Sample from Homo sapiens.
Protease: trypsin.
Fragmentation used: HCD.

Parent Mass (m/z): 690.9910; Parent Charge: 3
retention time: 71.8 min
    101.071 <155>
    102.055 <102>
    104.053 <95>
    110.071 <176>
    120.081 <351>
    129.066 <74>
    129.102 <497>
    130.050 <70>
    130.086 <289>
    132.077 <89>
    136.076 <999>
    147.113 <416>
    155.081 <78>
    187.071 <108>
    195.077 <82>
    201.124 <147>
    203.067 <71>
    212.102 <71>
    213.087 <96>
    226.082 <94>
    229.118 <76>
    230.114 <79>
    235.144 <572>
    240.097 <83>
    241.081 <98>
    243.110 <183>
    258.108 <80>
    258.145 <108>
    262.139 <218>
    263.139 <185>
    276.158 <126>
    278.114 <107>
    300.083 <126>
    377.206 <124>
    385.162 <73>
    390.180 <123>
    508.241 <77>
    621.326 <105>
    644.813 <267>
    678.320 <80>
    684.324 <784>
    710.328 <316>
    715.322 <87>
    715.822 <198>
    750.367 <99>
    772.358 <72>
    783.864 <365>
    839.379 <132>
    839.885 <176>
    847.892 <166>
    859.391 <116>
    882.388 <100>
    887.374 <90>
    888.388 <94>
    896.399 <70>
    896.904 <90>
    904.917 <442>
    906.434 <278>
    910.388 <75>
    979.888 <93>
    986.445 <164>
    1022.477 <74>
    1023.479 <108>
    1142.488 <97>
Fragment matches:
136.08 → imm(Y)
235.14 → a2
129.10 → y1-H2O
904.92 → y16(2+)
147.11 → y1
783.86 → y14(2+)
120.08 → imm(F)
710.33 → y13(2+)
130.09 → y1-NH3
644.81 → y12(2+)
262.14 → y2
263.14 → b2
243.11 → internal-NQ
839.89 → y15-NH3(2+) M+1
847.89 → y15(2+)
986.45 → y17(2+)
101.07 → imm(Q)
201.12 → internal-ID-CO
839.38 → y15-NH3(2+)
390.18 → internal-NQF
187.07 → internal-AD
278.11 → internal-YN
102.06 → imm(E)
104.05 → imm(M)
896.90 → b16-NH3(2+)
715.32 → y6-H2O
229.12 → internal-ID
Rank 1: VYNQFMGGVDRADENIDK, probable
Modified residues: none | Chemical formula: C88H135N25O31S | Monoisotopic mass: 2069.9477 Da | Mass error: +1.7 ppm | Explained intensity: 61% | Precursor neutral mass: 2069.951 Da | Order not fixed by the main ion series: G7-I16